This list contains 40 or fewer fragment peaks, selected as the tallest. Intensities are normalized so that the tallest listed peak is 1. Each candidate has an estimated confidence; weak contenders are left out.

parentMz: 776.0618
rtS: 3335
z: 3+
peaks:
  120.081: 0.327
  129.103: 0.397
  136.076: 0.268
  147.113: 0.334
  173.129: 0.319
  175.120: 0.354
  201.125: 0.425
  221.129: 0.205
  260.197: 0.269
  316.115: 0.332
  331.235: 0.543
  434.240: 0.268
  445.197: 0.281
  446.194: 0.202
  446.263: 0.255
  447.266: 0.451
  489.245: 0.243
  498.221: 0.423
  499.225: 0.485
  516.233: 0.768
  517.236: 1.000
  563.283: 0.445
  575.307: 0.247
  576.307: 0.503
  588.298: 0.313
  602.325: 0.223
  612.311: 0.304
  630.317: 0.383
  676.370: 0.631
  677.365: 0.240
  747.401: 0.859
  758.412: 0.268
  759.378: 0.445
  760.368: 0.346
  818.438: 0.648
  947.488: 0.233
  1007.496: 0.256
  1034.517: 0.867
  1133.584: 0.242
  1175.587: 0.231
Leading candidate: ATN(deam)GGAHGIINVSVSEAAIEASTR
Assignment confidence: 60%
Could also be: ATNGGAHGIIN(deam)VSVSEAAIEASTR - 20%
Observed mass: 2325.164 Da
Fragment ions for the leading candidate: y1 175.120; y4 434.240; y5 563.283; b13-H2O^2 588.298; y6 676.370; y7 747.401; y8 818.438; y9 947.488; b11 1007.496; y10 1034.517; y11 1133.584; b13-H2O 1175.587

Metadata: Species of origin: Saccharomyces cerevisiae. Conditions of this sample: material: mitochondria; genotype: fmp40 deletion; method: Orbitrap Exploris 480, DDA positive mode. enzyme=trypsin. The fragmentation method was HCD.